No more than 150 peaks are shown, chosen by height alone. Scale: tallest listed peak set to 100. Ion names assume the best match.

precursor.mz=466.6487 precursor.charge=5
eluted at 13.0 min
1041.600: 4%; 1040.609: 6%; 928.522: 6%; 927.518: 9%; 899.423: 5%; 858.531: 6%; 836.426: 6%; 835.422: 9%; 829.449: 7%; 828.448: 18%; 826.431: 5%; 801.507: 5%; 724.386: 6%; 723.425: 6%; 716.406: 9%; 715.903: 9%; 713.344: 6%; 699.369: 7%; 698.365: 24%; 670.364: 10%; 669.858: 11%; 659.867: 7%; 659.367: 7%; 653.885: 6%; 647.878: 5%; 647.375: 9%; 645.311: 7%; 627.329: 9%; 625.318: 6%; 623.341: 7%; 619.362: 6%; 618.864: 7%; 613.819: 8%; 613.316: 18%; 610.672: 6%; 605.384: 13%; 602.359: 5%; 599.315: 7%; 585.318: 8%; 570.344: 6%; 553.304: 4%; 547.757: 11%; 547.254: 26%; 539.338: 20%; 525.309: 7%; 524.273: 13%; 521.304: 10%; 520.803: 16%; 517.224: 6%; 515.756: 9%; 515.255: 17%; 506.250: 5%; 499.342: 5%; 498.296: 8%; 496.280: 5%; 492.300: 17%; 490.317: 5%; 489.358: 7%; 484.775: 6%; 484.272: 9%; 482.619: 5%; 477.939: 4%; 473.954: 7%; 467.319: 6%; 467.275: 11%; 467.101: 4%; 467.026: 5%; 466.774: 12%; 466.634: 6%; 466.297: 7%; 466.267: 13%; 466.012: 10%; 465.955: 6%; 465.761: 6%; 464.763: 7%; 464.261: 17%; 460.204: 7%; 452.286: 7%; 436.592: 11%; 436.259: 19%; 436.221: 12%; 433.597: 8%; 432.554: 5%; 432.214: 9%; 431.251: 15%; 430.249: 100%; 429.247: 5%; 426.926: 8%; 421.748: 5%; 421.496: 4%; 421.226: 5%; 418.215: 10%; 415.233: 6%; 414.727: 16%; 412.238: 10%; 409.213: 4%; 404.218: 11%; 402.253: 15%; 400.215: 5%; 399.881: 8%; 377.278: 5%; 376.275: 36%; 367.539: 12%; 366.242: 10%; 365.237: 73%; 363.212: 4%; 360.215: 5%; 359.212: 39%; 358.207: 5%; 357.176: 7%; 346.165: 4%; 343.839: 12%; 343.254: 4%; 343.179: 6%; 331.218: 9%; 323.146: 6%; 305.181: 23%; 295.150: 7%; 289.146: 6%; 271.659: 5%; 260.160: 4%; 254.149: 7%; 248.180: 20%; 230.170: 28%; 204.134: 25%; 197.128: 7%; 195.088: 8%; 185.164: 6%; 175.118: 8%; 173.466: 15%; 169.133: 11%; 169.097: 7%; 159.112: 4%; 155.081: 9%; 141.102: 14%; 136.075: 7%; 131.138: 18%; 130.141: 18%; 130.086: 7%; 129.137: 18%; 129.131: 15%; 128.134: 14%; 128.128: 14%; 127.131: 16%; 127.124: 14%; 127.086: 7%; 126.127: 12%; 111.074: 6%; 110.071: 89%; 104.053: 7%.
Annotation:
376.275	y1 +K[+229.1629]
828.448	y4 +YM[+57.0215]T
414.727	y4++
927.518	y5 +V
464.261	y5++
520.803	y6++ +L
618.864	y8++ +PV
647.375	y9++ +G
715.903	y10++ +H
359.212	b1 +[+229.1629]-E
430.249	b2 +A
899.423	b7
346.165	b8+++ +H
547.254	b9++ +G
645.311	b11++ +PV
412.238	b2-H2O
627.329	b5-CH4SO
698.365	b6-CH4SO
835.422	b7-CH4SO
331.218	a1
402.253	a2
254.149	int GPV
323.146	int GGAH
104.053	immonium M
110.071	immonium H
136.075	immonium Y
230.170	whole tag
126.127	tag reporter
127.124	tag reporter
127.131	tag reporter
128.128	tag reporter
128.134	tag reporter
129.131	tag reporter
129.137	tag reporter
130.141	tag reporter
131.138	tag reporter
111.074	immonium H iso1
360.215	b1 iso1
377.278	y1 iso1
431.251	b2 iso1
464.763	y5++ iso1
521.304	y6++ iso1
547.757	b9++ iso1
619.362	y8++ iso1
647.878	y9++ iso1
699.369	b6-CH4SO iso1
716.406	y10++ iso1
829.449	y4 iso1
836.426	b7-CH4SO iso1
928.522	y5 iso1
Peptide call: [+229.1629]-EAM[+15.9949]GGAHHGPVLVYM[+57.0215]TK[+229.1629]
How sure: fair
Other candidates: none in contention
Observed mass: 2328.207 Da

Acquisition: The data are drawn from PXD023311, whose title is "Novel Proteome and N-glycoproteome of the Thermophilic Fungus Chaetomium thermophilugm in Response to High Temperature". Biological source: Thermochaetoides thermophila. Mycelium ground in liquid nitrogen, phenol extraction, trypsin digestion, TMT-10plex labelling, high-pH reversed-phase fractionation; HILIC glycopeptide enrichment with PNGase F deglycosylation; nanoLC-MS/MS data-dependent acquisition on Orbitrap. The proteins were cleaved with trypsin. MS instrument: Q Exactive Plus | fragmentation: HCD.